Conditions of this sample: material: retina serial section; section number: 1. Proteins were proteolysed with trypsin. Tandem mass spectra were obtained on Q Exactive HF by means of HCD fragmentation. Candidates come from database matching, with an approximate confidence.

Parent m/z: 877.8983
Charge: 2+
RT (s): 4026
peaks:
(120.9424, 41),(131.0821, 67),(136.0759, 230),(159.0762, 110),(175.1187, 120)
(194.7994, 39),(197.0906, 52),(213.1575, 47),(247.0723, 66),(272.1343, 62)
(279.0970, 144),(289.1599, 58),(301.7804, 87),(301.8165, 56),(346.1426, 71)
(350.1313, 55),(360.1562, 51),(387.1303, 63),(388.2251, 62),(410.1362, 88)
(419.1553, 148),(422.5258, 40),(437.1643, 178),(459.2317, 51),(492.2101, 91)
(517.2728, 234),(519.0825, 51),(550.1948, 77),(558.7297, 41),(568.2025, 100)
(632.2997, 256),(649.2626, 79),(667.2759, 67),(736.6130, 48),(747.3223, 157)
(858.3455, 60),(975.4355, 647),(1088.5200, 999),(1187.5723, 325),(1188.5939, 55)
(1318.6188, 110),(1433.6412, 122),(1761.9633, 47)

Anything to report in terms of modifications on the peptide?
No.

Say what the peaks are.
  131.0821 a2
  136.0759 Y immonium
  159.0762 b2
  175.1187 y1
  213.1575 internal VL
  247.0723 internal DM
  272.1343 y2-NH3
  279.0970 internal YD
  289.1599 y2
  346.1426 internal DMV
  350.1313 internal AYD
  388.2251 y3
  410.1362 internal YDM
  419.1553 b4-H2O
  437.1643 b4
  517.2728 y4
  550.1948 b5-H2O
  568.2025 b5
  632.2997 y5
  649.2626 b6-H2O
  667.2759 b6
  747.3223 y6
  858.3455 y7-H2O
  975.4355 y8
  1088.5200 y9
  1187.5723 y10
  1318.6188 y11
  1433.6412 y12

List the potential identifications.
SAYDMVLVEDDEVNR (0.99)